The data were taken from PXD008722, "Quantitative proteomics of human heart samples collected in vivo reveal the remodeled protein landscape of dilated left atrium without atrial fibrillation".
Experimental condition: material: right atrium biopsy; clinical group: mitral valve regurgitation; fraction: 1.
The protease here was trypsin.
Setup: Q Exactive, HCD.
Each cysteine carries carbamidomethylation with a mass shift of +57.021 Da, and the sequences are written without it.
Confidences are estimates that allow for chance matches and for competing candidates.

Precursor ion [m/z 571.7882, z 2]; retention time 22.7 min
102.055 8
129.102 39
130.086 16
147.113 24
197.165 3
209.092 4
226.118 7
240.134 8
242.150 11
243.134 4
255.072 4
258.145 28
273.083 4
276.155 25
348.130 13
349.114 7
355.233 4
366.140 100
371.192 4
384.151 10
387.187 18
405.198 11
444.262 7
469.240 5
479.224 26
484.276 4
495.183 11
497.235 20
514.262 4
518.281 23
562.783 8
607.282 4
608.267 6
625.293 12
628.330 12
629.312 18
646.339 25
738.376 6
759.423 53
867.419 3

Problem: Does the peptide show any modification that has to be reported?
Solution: Yes; cyclisation to pyroglutamate on the N-terminus.

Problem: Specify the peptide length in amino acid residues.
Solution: 9 residues long.

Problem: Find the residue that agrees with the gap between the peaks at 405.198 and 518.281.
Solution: The gap equals 113.083 and corresponds to leucine or isoleucine (L/I), which has a residue mass of 113.084.

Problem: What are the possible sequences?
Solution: [Gln->pyro-Glu]-QRDELIEEK (prob. 99%)

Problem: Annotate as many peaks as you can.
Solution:
ion	m/z
imm. E	102.055
y1-H2O	129.102
y1-NH3	130.086
y1	147.113
internal EL	243.134
y2-H2O	258.145
y2	276.155
b3-NH3	366.140
y3-H2O	387.187
y3	405.198
b4-NH3	495.183
internal RDEL	514.262
y4	518.281
p-H2O++	562.783
b5-H2O	607.282
b5-NH3	608.267
b5	625.293
b6	738.376
b7	867.419

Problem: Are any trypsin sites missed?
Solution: 1, namely after R2.

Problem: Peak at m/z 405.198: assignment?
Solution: The m/z 405.198 peak is y3, meaning the last 3 residues (EEK), charge 1+.

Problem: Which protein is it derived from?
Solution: Leucine-rich repeat flightless-interacting protein 2 (LRRFIP2, Q9Y608), residues 451 to 459.